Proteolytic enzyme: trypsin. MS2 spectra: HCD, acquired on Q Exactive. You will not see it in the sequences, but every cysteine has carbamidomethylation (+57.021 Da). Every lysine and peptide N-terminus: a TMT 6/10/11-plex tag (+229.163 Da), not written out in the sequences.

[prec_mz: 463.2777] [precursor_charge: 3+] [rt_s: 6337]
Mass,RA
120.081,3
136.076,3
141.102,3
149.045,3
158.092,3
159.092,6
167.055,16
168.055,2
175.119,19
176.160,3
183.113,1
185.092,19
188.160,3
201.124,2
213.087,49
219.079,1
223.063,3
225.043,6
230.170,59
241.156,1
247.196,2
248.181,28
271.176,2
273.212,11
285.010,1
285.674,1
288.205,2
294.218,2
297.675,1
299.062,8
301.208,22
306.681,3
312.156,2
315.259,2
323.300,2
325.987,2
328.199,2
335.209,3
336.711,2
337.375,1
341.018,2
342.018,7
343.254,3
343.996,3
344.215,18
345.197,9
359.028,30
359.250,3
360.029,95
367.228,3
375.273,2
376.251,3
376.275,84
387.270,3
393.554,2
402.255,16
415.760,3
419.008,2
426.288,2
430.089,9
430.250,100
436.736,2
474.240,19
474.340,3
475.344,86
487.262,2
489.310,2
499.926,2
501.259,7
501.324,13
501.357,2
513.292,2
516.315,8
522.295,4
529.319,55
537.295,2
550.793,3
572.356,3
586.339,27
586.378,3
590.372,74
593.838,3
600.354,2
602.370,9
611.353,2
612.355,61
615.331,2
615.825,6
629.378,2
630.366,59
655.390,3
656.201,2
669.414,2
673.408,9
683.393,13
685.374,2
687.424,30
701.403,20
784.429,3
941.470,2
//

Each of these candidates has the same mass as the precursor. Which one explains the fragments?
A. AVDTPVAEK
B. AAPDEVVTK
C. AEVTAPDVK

Candidate C. Tally of matched b and y ions: 2 for A, 2 for B and 10 for C.

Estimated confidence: 99%
Marked peaks: VT-18 internal (183.113); PD-28 internal (185.092); VT internal (201.124); PD internal (213.087); tag ion (230.170); a1 (273.212); b1 (301.208); PDV internal (312.156); y4-18^2 (335.209); y4^2 (344.215); y1-17 (359.250); y1 (376.275); a2 (402.255); b2 (430.250); y2 (475.344); a3 (501.324); b3 (529.319); y3-18 (572.356); y3 (590.372); a4 (602.370); b4-18 (612.355); b4 (630.366); y4-18 (669.414); a5 (673.408); b5-18 (683.393); y4 (687.424); b5 (701.403)